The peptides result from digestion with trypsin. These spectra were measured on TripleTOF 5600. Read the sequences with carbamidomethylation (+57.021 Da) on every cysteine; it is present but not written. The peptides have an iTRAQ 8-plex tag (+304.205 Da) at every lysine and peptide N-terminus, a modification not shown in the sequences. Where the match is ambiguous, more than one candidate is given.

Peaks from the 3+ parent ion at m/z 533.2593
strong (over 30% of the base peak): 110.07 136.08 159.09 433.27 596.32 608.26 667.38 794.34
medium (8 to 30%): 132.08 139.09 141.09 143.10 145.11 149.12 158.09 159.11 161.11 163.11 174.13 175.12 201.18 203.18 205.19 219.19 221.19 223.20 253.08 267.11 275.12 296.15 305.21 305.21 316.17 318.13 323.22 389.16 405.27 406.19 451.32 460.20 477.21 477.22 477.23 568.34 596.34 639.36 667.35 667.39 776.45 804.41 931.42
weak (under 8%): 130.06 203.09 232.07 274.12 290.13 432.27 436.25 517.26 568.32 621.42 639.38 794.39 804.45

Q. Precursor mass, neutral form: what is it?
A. The expression (m/z − 1.00728) × 3 evaluates to 1596.756 Da.

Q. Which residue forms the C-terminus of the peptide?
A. R (arginine).

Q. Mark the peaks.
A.
imm H 110.07
imm Y 136.08
imm W 159.09
y1 175.12
internal MA 203.09
internal MAA 274.12
y2-NH3 318.13
y3-NH3 389.16
a1 405.27
y3 406.19
b1 433.27
y4-NH3 460.20
y4 477.22
a2 568.34
b2 596.34
y5 608.26
a3 639.38
b3 667.38
y6 794.34
y7 931.42

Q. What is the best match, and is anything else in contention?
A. QYAHWMAACR (prob. 99%)

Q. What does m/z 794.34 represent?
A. mz=794.34; ion=y6; description=the last 6 residues (WMAACR), charge 1+

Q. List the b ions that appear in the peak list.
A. b1, b2 and b3.

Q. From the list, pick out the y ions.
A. y1, y3, y4, y5, y6 and y7.

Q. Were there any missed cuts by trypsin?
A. Missed cleavages: none.